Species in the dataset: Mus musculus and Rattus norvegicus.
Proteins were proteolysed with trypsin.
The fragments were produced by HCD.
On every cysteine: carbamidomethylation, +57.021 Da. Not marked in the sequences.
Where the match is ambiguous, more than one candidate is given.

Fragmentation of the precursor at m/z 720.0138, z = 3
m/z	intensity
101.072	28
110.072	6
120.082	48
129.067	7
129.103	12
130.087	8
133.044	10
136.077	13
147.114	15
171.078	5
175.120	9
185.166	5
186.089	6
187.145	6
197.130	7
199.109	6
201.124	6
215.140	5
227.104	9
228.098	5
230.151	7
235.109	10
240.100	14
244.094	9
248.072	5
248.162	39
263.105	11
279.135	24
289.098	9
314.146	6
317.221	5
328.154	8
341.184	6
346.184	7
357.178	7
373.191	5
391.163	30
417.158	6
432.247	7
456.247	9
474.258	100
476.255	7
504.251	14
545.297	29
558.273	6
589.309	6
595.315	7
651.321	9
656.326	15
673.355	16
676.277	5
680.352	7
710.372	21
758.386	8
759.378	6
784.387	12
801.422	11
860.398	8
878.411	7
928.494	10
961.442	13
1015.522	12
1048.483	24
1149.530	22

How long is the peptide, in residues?
It has 19 residues.

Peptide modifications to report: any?
None.

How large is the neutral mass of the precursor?
Using (m/z − 1.00728) × 3, the mass is 2157.020 Da.

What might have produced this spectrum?
1. FDQLFGSTITSCQQAPETK (0.99)

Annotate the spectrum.
101.072,Q immonium
120.082,F immonium
129.103,y1-H2O
130.087,y1-NH3
133.044,C(cam) immonium
147.114,y1
187.145,int(TI-CO)
197.130,int(TI-H2O)
199.109,int(PE-CO)
215.140,int(TI)
227.104,int(PE)
230.151,y2-H2O
235.109,a2
244.094,int(DQ)
248.072,int(SC)
248.162,y2
263.105,b2
289.098,int(CQ)
328.154,int(PET)
357.178,int(DQL)
391.163,b3
417.158,int(CQQ)
456.247,y4-H2O
474.258,y4
476.255,a4
504.251,b4
545.297,y5
651.321,b5
656.326,y6-NH3
673.355,y6
784.387,y7-NH3
801.422,y7
878.411,b8-H2O
961.442,y8
1048.483,y9
1149.530,y10

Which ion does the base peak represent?
m/z 474.258 is assigned as y4, that is, the last 4 residues (PETK), charge 1+.